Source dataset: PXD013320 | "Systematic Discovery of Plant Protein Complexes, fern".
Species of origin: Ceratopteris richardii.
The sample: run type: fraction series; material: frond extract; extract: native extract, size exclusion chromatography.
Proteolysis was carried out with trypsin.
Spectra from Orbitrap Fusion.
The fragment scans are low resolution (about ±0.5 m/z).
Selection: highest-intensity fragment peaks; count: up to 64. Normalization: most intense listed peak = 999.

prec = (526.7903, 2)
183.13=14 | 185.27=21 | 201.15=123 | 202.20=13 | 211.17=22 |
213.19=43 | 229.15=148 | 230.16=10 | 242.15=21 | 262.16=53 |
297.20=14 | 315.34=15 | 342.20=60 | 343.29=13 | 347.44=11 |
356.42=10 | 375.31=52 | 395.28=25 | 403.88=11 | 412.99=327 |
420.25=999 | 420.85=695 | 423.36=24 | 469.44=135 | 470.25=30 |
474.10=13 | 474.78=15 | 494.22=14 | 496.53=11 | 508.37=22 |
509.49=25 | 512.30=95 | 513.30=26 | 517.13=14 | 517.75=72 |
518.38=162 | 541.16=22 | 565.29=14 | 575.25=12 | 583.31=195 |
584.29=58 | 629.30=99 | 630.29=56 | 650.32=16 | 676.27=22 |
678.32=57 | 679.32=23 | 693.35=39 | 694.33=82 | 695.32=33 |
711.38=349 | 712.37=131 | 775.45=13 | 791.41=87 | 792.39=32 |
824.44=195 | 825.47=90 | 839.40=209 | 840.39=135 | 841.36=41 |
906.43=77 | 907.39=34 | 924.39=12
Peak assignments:
262.16	y2 +DK
375.31	y3 +L
512.30	y4 +H
583.31	y5 +A
711.38	y6 +Q
824.44	y7 +I
412.99	y7^2+
469.44	y8^2+ +L
229.15	b2 +DL
342.20	b3 +I
470.25	b4 +Q
541.16	b5 +A
678.32	b6 +H
791.41	b7 +L
906.43	b8 +D
693.35	y6-H2O
694.33	y6-NH3
211.17	b2-H2O
201.15	a2
517.75	prec-H2O^2+
584.29	y5 isotope
679.32	b6 isotope
695.32	y6-NH3 isotope
712.37	y6 isotope
792.39	b7 isotope
825.47	y7 isotope
907.39	b8 isotope
ID: DLIQAHLDK
P(correct): 99%
Modified residues: none
Formula: C46H77N13O15
Theoretical neutral mass: 1051.5662 Da
Explained intensity: 48%
Residues the ladder does not order: none